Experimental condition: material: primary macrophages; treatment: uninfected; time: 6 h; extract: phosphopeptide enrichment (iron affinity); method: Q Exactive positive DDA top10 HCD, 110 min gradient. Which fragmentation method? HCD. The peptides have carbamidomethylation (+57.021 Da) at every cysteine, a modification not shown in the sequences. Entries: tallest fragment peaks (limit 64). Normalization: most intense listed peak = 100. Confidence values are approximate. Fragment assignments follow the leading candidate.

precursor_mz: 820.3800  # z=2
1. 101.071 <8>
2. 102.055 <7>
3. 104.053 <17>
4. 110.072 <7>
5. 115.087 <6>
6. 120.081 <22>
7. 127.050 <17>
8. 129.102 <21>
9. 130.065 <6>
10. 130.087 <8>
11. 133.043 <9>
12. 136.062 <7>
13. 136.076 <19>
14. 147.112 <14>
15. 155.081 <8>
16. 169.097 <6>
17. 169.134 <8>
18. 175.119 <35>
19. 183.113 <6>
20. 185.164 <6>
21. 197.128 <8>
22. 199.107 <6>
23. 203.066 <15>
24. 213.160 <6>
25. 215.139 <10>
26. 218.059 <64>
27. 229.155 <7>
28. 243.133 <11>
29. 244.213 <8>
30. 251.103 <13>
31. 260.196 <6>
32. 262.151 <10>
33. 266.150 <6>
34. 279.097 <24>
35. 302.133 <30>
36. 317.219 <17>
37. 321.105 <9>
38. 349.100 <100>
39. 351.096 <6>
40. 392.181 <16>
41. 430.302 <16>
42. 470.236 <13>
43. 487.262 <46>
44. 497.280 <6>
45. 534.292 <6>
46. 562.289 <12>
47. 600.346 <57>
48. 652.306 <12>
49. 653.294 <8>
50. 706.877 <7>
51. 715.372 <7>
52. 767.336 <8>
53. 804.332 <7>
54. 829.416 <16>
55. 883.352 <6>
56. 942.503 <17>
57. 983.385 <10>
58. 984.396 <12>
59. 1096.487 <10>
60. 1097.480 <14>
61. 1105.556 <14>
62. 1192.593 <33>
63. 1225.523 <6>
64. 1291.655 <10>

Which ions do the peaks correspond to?
101.071 -> immonium Q | 104.053 -> immonium M | 133.043 -> a1+ | 136.076 -> immonium Y | 175.119 -> y1+ | 218.059 -> b2+ | 251.103 -> SY internal | 321.105 -> a3+ | 349.100 -> b3+ | 470.236 -> y4-NH3+ | 487.262 -> y4+ | 600.346 -> y5+ | 715.372 -> y6+ | 829.416 -> y7+ | 942.503 -> y8+ | 1105.556 -> y9+ | 1192.593 -> y10+ | 1291.655 -> y11+

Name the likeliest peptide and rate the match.
CGMVSYLNDLPSQR (confidence 0.99)